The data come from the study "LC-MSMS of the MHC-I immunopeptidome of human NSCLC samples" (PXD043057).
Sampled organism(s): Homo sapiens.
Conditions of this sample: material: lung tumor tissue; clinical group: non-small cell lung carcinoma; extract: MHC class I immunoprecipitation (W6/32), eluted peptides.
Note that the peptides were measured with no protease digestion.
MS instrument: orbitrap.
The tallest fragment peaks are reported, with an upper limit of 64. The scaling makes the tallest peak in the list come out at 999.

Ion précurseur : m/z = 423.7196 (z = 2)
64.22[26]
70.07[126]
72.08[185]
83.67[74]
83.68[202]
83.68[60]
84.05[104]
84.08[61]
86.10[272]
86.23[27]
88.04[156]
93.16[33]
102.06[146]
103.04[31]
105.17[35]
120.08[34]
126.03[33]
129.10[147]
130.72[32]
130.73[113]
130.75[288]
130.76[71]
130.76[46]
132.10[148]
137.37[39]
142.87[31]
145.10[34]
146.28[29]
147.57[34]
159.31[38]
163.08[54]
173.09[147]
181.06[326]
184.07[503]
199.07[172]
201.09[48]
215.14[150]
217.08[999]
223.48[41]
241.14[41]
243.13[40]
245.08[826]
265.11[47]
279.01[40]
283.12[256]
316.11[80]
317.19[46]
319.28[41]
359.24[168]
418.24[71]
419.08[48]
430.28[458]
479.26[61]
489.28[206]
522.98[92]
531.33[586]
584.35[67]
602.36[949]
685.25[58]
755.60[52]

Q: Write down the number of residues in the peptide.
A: Residue count: 8.

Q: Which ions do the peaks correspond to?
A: 132.10 y1; 359.24 y3; 430.28 y4; 531.33 y5; 602.36 y6; 245.08 b2; 316.11 b3; 584.35 y6-H2O; 88.04 a1; 217.08 a2; 145.10 int AT-CO; 173.09 int AT; 201.09 int EA; 84.05 immonium E-H2O; 86.10 immonium L/I; 102.06 immonium E

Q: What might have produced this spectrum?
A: DEATAARL
Estimated confidence: very strong